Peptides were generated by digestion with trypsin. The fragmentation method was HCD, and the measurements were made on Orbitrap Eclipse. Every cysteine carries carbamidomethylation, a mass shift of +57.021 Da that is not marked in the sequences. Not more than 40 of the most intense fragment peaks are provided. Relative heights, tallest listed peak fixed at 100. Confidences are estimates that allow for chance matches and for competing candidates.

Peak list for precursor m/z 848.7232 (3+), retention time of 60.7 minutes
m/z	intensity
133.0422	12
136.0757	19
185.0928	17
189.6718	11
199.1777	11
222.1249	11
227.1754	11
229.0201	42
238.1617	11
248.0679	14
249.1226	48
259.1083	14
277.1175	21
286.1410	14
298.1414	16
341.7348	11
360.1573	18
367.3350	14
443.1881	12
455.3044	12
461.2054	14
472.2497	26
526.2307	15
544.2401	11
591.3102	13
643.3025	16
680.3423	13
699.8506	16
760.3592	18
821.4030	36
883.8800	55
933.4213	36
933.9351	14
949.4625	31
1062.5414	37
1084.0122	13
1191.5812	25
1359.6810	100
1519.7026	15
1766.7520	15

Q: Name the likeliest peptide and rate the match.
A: EFTTTVVSCCPAELQTEGSN(deam)GKK (highly likely)

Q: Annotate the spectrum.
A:
  133.04 imm(C(cam))
  248.07 internal SC
  249.12 a2
  259.11 b2-H2O
  277.12 b2
  298.14 internal PAE
  360.16 b3-H2O
  461.21 b4-H2O
  591.31 y6
  680.34 y13++
  760.36 y14++
  821.40 y8
  883.88 y16++
  933.42 y17++
  949.46 y9
  1062.54 y10
  1084.01 y20++
  1191.58 y11
  1359.68 y13
  1519.70 y14
  1766.75 y16